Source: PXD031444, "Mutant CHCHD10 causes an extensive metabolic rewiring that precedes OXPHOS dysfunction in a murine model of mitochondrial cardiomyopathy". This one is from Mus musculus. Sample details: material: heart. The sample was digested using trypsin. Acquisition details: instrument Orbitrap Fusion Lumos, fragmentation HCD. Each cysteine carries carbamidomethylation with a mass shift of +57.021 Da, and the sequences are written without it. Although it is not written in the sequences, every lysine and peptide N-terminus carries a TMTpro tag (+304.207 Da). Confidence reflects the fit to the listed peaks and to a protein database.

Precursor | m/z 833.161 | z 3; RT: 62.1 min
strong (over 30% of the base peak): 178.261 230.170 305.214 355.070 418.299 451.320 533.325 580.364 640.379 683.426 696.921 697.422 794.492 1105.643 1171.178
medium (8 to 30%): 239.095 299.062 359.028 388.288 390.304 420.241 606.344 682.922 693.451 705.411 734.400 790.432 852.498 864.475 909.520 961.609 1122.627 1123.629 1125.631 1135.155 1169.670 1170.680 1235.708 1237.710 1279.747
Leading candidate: IDQEGKIPVDTLEK [0.99]
PTMs: only the fixed ones
Chemical formula: C93[13C]21H192N20[15N]6O34
Theoretical neutral mass: 2496.4621 Da
Intensity explained: 55%
Bond coverage: 10 of 13
Protein match: Complex I assembly factor ACAD9, mitochondrial (Acad9, Q8JZN5)
Protein's organism: Mus musculus
Neutral mass: 2496.461 Da
Fragment annotation: {"451.32": "y1", "580.36": "y2", "693.45": "y3", "794.49": "y4", "909.52": "y5", "1105.64": "y7", "418.30": "b1", "533.33": "b2", "790.43": "b4", "1279.75": "b6", "640.38": "b6²⁺", "696.92": "b7²⁺", "852.50": "b10²⁺", "390.30": "a1", "305.21": "cleaved tag", "697.42": "b7²⁺ M+1"}